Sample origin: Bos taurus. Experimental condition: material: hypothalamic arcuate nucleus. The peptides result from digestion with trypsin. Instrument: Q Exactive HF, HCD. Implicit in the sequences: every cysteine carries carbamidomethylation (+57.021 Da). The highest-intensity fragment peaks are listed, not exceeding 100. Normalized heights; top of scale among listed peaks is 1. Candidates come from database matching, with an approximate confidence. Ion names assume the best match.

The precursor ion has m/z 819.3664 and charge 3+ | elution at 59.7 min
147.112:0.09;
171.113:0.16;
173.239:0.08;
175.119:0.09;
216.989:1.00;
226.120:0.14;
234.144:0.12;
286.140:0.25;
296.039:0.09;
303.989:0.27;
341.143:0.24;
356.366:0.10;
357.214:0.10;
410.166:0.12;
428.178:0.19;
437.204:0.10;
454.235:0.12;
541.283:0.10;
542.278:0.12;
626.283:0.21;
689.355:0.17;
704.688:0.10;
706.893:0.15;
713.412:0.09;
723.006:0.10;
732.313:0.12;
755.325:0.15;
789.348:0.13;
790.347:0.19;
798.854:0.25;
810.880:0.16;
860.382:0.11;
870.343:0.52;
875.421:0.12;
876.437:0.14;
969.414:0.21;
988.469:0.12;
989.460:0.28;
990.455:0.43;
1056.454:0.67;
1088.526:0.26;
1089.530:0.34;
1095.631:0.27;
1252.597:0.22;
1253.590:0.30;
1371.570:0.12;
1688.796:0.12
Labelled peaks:
- y1 +K, 147.112
- y2 +S, 234.144
- y4 +GY, 454.235
- y6 +GD, 626.283
- y7 +E, 755.325
- y8 +D, 870.343
- y9 +V, 969.414
- y10 +S, 1056.454
- y13 +DSI, 1371.570
- y15++ +PQ, 798.854
- b6, 732.313
- b7 +G, 789.348
- b8 +A, 860.382
- y4-NH3, 437.204
- y15-NH3++, 790.347
- internal GAP, 226.120
- internal PQD, 341.143
- internal PQDS, 428.178
Top hit: EEITMQGAPQDSISVDEGDGYSK
Reliability: 0.99
Molecular formula: C101H158N26O43S
Theoretical neutral mass: 2455.0697 Da
Precursor mass error: +3.1 ppm
Intensity explained: 39%
Measured neutral mass: 2455.077 Da
Residues whose order the peaks leave open: E1-Q6, P9-Q10, D11-I13, G18-D19, G20-Y21